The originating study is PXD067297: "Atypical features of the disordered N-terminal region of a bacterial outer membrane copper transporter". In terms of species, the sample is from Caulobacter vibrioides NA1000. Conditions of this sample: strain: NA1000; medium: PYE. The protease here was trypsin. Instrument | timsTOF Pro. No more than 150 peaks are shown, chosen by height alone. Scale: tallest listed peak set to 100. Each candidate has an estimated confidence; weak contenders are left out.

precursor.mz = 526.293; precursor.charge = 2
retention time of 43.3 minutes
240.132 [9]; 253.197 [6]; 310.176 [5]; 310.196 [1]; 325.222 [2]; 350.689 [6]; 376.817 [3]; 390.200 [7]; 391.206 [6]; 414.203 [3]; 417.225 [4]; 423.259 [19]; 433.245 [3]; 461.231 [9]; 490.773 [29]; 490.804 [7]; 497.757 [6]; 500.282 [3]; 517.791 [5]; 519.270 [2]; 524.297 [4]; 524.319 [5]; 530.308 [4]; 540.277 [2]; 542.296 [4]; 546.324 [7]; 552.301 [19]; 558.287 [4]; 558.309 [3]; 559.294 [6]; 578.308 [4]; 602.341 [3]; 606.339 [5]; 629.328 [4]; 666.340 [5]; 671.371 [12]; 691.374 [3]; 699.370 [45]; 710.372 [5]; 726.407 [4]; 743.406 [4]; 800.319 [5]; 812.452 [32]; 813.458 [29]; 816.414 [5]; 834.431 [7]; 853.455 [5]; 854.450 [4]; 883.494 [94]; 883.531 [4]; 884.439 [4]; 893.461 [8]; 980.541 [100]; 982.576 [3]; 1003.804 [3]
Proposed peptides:
- APALFELYK, probability 99%
Mods: none | Elemental formula: C52H78N10O13 | Monoisotopic mass: 1050.5750 Da | Explained intensity: 70% | Backbone bonds with an ion: 7 of 8 | Source protein: TonB-dependent outer membrane receptor (CCNA_01155, A0A0H3C8S1) | Position in protein: 655-663 | Organism: Caulobacter vibrioides | Neutral mass: 1050.571 Da | Residues the ladder does not order: Y8-K9
Explained peaks: b3 at 240.13; y2 at 310.18; LFE internal at 390.20; y3 at 423.26; y7-18(2+) at 433.25; y8(2+) at 490.77; b5 at 500.28; y4 at 552.30; PALFE internal at 558.29; b6 at 629.33; PALFEL internal at 671.37; y5 at 699.37; y6 at 812.45; y6 iso1 at 813.46; y7 at 883.49; y8 at 980.54